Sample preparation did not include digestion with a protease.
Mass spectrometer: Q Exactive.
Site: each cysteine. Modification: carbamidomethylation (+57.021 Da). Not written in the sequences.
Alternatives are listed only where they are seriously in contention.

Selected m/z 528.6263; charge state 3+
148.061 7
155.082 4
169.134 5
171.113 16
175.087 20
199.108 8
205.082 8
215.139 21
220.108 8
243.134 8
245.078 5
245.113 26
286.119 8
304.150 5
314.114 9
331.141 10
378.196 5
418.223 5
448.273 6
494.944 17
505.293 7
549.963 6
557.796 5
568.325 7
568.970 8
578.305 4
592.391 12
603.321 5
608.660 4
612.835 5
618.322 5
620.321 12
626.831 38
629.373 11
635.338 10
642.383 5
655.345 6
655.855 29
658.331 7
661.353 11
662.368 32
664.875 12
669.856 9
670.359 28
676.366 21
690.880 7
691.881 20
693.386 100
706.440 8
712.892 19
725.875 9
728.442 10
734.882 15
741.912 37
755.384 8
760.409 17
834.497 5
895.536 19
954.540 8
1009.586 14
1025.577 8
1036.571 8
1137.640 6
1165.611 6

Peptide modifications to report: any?
No, nothing to report.

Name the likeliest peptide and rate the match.
- TPGFRAPEVARGNVI [confident]

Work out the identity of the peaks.
y6 629.373 | y7 728.442 | y9 954.540 | y10 1025.577 | y12^2 664.875 | y13^2 693.386 | y14^2 741.912 | y14^3 494.944 | b2 199.108 | b11-NH3 1165.611 | a2 171.113